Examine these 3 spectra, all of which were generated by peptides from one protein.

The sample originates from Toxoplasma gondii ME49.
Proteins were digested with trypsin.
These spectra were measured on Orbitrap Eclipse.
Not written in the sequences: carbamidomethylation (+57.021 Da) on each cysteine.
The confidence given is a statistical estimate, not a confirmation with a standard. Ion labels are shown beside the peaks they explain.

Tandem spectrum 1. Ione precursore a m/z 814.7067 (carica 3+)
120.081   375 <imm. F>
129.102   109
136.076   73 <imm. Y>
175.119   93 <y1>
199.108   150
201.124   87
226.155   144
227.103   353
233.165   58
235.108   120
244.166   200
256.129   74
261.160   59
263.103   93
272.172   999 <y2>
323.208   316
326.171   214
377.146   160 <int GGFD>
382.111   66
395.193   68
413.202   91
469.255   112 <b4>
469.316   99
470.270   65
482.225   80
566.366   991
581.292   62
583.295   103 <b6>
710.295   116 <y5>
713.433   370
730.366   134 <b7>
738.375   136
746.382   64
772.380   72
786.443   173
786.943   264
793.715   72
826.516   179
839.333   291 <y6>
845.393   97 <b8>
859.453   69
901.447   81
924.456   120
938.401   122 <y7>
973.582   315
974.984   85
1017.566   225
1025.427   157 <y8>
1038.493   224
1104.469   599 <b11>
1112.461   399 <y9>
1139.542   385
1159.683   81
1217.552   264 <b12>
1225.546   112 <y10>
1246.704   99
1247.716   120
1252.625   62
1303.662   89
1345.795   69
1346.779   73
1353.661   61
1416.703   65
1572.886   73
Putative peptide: HFAIGGFDGSDILSSVECYDPR
Probability: 99%
Competing matches: nothing close

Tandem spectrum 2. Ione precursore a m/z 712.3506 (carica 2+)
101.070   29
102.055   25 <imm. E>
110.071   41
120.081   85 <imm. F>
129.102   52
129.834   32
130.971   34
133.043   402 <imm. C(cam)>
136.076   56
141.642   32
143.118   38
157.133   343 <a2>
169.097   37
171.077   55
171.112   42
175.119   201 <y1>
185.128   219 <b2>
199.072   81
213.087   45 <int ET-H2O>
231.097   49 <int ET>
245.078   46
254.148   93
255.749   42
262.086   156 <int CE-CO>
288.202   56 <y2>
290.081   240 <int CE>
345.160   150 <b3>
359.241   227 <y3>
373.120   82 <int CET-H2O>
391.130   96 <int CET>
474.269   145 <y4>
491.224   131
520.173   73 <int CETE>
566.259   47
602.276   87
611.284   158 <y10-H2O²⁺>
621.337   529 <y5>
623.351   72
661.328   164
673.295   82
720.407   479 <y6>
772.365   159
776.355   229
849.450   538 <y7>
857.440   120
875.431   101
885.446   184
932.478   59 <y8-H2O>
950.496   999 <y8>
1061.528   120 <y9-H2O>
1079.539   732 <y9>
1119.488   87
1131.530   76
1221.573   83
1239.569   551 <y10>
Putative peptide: ALCETEVFDALR
Probability: 99%
Competing matches: nothing close

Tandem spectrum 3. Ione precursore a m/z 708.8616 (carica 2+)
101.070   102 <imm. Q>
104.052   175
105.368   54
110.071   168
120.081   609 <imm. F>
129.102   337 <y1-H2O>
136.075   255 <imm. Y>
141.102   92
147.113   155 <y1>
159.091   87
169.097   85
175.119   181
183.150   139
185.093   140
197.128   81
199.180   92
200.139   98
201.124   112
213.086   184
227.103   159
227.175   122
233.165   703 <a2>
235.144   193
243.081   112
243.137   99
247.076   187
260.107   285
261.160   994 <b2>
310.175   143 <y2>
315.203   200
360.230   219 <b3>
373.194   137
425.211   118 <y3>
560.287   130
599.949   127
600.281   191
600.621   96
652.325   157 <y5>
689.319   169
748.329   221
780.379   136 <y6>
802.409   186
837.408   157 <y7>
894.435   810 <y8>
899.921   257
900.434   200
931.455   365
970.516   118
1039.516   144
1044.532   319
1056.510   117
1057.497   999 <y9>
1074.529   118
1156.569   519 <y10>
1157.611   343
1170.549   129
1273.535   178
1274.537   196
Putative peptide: LFVYGGQNLDYK
Probability: 99%
Competing matches: nothing close
Probably mixed in: MQLLELEEQQR/2 at m/z 708.86, with y1 175.119, b2 260.107, b3 373.194, y5 689.319, y6 802.409, y7 931.455, y8 1044.532, y9 1157.611

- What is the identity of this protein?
  Kelch repeat and K+ channel tetramerisation domain containing protein (TGME49_262150, S8F4L7).

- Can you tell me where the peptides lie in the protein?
  LFVYGGQNLDYK (584-595), ALCETEVFDALR (596-607), HFAIGGFDGSDILSSVECYDPR (632-653).

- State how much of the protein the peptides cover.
  The sequence coverage is 46 of 818 residues, equal to 6%.